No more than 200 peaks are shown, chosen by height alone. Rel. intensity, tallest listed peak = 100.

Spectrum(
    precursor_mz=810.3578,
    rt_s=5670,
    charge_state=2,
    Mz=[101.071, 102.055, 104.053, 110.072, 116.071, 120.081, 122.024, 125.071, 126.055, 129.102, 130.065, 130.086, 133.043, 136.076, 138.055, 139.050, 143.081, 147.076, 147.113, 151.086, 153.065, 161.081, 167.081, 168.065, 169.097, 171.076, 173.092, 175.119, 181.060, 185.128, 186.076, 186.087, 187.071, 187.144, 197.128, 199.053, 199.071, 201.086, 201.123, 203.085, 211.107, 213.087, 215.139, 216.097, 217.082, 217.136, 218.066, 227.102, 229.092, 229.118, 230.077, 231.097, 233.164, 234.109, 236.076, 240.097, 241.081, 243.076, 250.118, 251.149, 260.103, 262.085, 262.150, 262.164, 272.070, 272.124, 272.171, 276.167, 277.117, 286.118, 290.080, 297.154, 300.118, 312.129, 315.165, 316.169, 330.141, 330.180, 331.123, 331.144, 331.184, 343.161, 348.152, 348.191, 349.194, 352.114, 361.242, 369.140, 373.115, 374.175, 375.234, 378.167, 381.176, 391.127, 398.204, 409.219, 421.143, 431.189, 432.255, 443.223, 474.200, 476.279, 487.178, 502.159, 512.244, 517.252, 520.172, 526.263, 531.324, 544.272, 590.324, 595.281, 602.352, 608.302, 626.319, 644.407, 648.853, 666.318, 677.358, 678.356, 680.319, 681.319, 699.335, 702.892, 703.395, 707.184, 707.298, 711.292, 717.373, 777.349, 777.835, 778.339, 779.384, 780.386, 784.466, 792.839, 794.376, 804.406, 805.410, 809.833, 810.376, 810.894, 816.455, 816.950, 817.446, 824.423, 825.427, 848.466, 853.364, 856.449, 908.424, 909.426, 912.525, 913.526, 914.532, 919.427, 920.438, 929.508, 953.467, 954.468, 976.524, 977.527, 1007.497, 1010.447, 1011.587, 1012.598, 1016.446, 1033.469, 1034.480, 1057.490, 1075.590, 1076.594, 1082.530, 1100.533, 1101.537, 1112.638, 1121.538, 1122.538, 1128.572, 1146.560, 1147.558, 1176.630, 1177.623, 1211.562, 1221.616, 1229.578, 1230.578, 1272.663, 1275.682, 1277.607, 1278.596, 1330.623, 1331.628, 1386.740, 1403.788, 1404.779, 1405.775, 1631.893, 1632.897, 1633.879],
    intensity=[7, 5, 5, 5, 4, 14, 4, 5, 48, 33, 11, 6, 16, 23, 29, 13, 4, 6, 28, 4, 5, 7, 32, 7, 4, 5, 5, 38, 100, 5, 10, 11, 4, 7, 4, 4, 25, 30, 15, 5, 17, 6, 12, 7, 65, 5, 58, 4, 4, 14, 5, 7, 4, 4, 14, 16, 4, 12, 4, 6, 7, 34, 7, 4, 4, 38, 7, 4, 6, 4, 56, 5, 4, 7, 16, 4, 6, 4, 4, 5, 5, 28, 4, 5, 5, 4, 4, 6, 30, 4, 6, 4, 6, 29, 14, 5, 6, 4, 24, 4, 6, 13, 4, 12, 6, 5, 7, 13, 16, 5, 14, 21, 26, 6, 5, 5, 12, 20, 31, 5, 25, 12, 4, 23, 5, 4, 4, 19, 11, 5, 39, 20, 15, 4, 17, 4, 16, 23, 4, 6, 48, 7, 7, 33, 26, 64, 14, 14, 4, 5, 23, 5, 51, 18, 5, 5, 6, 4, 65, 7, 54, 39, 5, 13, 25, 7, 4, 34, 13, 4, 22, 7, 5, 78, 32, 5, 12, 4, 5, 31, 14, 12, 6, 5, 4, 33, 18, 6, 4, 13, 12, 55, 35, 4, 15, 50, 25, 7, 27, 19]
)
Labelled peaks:
y1 +R: 175.119
y2 +T: 276.167
y3 +V: 375.234
y4 +T: 476.279
y5 +N: 590.324
y6 +S: 677.358
y7 +F: 824.423
y8 +E: 953.467
y9 +F: 1100.533
y10 +E: 1229.578
y11 +T: 1330.623
b2 +C[Carbamidomethyl]E: 290.080
b3 +T: 391.127
b4 +E: 520.172
y6-H2O++: 330.180
y9-H2O: 1082.530
y10-H2O: 1211.562
b2-H2O: 272.070
b3-H2O: 373.115
b4-H2O: 502.159
a1: 133.043
a2: 262.085
NTV-H2O internal: 297.154
NTV internal: 315.165
TEF internal: 378.167
Imm-E: 102.055
Imm-F: 120.081
NTV internal 13C: 316.169
y6 13C: 678.356
y7 13C: 825.427
y8 13C: 954.468
y9 13C: 1101.537
y10 13C: 1230.578
y11 13C: 1331.628
Proposed peptide: C[Carbamidomethyl]ETEFEFSNTVTR
ID confidence: near certain
Mods: carbamidomethylation on C1
Chemical formula: C68H102N18O26S
Bond coverage: 11 of 12
Neutral mass: 1618.701 Da

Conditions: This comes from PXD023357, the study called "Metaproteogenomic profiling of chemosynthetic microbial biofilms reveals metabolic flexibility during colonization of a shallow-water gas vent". Sample details: organism: microbial mat metagenome (Epsilon- and Gammaproteobacteria); material: filamentous microbial biofilm; setting: shallow-water marine gas vent, about 3 m depth; extract: total protein, Laemmli buffer and urea, in-gel trypsin digest; method: label-free nanoLC-MS/MS, C18, Q Exactive HF, data-dependent acquisition. Proteolysis was carried out with trypsin.